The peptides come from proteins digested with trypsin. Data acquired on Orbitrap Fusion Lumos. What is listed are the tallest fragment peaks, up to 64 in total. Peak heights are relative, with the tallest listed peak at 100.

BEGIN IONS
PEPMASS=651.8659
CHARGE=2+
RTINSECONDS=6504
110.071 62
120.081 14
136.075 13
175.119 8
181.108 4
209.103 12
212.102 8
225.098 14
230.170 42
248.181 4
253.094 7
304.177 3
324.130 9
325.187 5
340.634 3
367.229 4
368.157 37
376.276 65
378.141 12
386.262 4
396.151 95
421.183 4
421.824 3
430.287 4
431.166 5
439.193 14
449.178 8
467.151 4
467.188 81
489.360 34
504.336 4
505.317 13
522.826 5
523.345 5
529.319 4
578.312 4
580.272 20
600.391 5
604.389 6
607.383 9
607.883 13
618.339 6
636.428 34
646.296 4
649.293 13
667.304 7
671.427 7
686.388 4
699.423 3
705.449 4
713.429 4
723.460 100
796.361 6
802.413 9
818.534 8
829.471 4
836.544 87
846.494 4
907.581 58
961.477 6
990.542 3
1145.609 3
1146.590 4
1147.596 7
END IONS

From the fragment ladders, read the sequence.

Since the precursor at m/z 651.8659 has charge 2+, its neutral mass is 1301.717 Da.

y ladder as read from the C-terminus, with water plus a proton (19.018) as the base:
y1 376.276: +357.258 = K(+229.16)
y2 489.360: +113.084 = L/I
y3 636.428: +147.068 = F
y4 723.460: +87.032 = S
y5 836.544: +113.084 = L/I
y6 907.581: +71.037 = A
From the final y ion to the whole peptide (MH+): 395.14 = an unresolved gap

Stepping through the b ions from the N-terminus, beginning from a proton (1.007):
b? 396.151: +395.144 = an unresolved gap
b? 467.188: +71.037 = A
b? 580.272: +113.084 = L/I
b? 667.304: +87.032 = S
From the end of the b ladder to the whole peptide (MH+, less water): 617.41 = an unresolved gap

Putting the steps together: [395.144]ALSFLK(tmt). This is not a full sequence. L = Leu or Ile.

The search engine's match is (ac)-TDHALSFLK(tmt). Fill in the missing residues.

395.144: (ac)-TDH, 395.144 by calculation
The peptide's calculated mass is 1301.718 Da.

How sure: 99%
Peak identities: y1 (376.276) | y2 (489.360) | y3 (636.428) | y4 (723.460) | y5 (836.544) | y6 (907.581) | y7^2+ (522.826) | b3 (396.151) | b4 (467.188) | b5 (580.272) | b6 (667.304) | y4-H2O (705.449) | y5-H2O (818.534) | b3-H2O (378.141) | b4-H2O (449.178) | b6-H2O (649.293) | b7-H2O (796.361) | a3 (368.157) | a4 (439.193) | int HA-CO (181.108) | int HA (209.103) | int DH-CO (225.098) | int DH (253.094) | int DHA (324.130) | immonium H (110.071) | immonium F (120.081) | cleaved tag (230.170)